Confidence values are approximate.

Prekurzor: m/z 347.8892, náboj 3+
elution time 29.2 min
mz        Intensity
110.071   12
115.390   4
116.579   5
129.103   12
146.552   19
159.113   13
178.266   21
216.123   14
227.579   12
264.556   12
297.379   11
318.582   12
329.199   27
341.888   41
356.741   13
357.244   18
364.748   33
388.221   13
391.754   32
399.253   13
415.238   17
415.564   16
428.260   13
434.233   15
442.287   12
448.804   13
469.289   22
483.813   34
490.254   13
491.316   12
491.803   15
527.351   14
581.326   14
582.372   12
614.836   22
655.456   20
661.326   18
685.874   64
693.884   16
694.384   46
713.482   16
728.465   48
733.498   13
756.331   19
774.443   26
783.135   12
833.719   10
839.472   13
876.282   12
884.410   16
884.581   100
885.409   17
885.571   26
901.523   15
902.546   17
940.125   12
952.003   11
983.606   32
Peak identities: p-H2O+++ = 341.888; z6++ = 356.741; y6++ = 364.748; c4 = 388.221; z8++ = 448.804; z4 = 527.351; b6-NH3 = 581.326; z5 = 655.456; z6+H = 713.482; c7 = 728.465; c8 = 884.581
Proposed peptides:
- EALGKVIRR (high, 99%)
Molecular formula: C45H84N16O12
Calculated monoisotopic mass: 1040.6455 Da
Precursor error: +0.3 ppm
Intensity explained: 28%
Observed mass: 1040.646 Da

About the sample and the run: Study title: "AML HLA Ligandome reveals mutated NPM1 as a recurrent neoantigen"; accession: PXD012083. The material is from Homo sapiens. Experimental condition: clinical group: acute myeloid leukemia; extract: HLA-bound peptides (immunoprecipitation). The samples were not digested with a protease. Fragmentation mode: EThcD.